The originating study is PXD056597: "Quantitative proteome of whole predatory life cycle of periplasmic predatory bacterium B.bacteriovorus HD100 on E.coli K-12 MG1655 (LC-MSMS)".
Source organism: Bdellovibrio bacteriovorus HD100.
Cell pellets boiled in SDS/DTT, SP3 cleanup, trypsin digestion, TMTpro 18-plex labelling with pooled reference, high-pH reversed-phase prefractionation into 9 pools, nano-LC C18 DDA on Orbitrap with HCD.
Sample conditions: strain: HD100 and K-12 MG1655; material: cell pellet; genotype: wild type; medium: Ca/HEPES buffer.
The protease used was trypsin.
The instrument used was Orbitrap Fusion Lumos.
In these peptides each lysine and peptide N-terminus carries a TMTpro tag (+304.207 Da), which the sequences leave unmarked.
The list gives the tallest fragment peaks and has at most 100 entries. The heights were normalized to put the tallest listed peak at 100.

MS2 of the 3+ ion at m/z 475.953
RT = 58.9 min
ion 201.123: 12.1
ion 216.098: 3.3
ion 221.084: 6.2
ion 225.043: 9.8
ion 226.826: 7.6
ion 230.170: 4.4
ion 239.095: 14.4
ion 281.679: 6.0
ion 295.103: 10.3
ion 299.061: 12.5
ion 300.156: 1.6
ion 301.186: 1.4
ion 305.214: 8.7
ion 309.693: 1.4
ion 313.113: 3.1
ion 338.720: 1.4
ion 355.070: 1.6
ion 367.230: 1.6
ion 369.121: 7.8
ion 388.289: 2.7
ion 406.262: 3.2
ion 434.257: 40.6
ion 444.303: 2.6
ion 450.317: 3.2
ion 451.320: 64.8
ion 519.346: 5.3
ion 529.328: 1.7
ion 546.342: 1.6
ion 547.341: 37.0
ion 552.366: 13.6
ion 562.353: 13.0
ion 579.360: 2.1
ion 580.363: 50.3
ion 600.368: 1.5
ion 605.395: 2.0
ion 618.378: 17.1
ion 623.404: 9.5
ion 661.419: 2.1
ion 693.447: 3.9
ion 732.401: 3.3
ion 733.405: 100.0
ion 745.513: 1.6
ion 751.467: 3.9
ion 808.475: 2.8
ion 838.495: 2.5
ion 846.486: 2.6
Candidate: EIADIEK
Certainty: 65%
Other candidates: EIADLEK (confidence 35%)
Precursor neutral mass: 1424.837 Da
What each peak is, assuming the first: {"b4": 733.41, "y1": 451.32, "y2": 580.36, "b1": 434.26, "b2": 547.34, "b3": 618.38, "y2-H2O": 562.35, "tag ion": 305.21, "y2-H2O++": 281.68, "a2": 519.35, "y3": 693.45, "a1": 406.26, "y4": 808.48, "b5": 846.49, "b2-H2O": 529.33, "int IAD": 300.16, "b3-H2O": 600.37}